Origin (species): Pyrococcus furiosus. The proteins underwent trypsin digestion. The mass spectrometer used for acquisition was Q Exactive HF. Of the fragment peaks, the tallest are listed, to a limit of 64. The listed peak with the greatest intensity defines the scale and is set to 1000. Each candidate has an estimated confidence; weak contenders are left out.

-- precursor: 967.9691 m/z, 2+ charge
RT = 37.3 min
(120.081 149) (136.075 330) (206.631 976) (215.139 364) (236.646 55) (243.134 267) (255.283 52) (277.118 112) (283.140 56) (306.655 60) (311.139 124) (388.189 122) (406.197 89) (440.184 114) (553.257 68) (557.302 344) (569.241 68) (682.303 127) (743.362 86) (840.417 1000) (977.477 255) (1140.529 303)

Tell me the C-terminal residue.
R (arginine).

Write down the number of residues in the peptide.
Its length is 16 residues.

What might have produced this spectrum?
EIYFEIYHPGEPTPSR, confident

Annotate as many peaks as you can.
{"imm F": 120.081, "imm Y": 136.075, "a2": 215.139, "b2": 243.134, "int(FE)": 277.118, "int(YF)": 311.139, "b3-H2O": 388.189, "b3": 406.197, "b4": 553.257, "y5": 557.302, "b5": 682.303, "y7": 743.362, "y8": 840.417, "y9": 977.477, "y10": 1140.529}